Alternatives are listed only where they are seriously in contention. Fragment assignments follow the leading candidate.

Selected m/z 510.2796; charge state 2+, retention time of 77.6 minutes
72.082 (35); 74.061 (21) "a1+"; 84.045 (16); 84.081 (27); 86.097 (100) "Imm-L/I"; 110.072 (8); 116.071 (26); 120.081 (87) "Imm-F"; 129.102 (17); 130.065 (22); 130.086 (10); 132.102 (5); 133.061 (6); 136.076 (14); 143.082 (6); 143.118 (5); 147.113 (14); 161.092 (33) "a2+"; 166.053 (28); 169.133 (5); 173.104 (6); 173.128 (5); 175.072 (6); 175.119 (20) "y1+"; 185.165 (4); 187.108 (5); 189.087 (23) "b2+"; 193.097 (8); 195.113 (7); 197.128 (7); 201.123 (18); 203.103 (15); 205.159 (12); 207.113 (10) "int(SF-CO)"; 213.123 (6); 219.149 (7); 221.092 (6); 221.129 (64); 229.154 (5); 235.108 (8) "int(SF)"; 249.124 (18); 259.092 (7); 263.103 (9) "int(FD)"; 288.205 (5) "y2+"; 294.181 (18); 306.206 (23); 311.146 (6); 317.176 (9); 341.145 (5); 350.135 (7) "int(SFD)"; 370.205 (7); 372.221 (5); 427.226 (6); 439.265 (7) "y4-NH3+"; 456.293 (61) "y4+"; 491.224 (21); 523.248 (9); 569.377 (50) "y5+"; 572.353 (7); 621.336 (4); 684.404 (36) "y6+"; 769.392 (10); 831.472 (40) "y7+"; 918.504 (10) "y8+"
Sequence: TSFDLPALR
Posterior probability: 0.99
Modifications: none
Molecular formula: C46H74N12O14
Calculated mass: 1018.5447 Da
Matched intensity: 48%
Bond coverage: 7 of 8
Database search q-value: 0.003
Neutral mass: 1018.545 Da

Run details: Protease: trypsin. The measurements were made on Q Exactive.